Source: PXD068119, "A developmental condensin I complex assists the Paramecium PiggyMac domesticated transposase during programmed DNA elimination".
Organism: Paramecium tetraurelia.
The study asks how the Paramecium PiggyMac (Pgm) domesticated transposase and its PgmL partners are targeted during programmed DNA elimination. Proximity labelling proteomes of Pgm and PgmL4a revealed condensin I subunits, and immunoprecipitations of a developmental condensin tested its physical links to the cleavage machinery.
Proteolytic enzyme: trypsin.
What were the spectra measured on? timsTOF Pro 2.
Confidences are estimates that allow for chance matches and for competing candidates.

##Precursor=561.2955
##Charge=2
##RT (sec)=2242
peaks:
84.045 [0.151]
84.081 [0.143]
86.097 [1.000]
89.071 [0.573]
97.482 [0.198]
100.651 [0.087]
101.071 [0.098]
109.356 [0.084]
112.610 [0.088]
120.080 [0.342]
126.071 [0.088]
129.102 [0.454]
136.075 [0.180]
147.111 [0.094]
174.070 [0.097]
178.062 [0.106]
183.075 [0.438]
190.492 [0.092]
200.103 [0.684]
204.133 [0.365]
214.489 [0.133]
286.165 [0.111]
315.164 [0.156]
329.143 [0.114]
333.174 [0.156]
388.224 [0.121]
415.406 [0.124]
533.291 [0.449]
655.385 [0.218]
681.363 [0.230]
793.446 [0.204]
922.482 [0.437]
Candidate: AQELFTVE(cam)K [0.75]
Observed mass: 1120.576 Da
Explained peaks: 84.045 imm(E-H2O), 84.081 imm(K-NH3), 86.097 imm(L/I), 101.071 imm(Q), 120.080 imm(F), 129.102 y1-H2O, 147.111 y1, 183.075 b2-NH3, 200.103 b2, 315.164 y2-H2O, 329.143 b3, 333.174 y2, 388.224 y6-H2O^2, 533.291 y4, 793.446 y6, 922.482 y7